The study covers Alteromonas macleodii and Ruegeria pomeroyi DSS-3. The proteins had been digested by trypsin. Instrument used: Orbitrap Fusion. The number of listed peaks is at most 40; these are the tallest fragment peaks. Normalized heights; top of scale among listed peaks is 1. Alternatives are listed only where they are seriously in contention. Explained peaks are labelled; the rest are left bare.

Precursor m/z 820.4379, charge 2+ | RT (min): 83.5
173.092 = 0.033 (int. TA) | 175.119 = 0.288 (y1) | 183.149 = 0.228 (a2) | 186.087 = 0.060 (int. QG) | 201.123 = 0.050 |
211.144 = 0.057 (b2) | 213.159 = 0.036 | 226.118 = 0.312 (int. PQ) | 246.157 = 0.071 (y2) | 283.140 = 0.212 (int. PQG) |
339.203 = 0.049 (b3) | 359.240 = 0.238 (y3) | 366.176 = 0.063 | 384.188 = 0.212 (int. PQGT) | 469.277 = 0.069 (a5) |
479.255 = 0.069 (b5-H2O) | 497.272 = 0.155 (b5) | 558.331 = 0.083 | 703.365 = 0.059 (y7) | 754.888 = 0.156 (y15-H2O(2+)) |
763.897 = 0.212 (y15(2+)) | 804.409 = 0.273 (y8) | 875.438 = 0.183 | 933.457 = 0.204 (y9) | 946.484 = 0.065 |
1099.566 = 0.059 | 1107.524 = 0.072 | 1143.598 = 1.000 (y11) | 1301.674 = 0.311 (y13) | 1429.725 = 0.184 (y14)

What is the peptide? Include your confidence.
- LPQGTPIETTAGDLAR [near certain, 99%]

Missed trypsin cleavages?
The peptide contains none.

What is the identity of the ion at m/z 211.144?
The peak at m/z 211.144 is assigned to b2, which represents the first 2 residues (LP), charge 1+.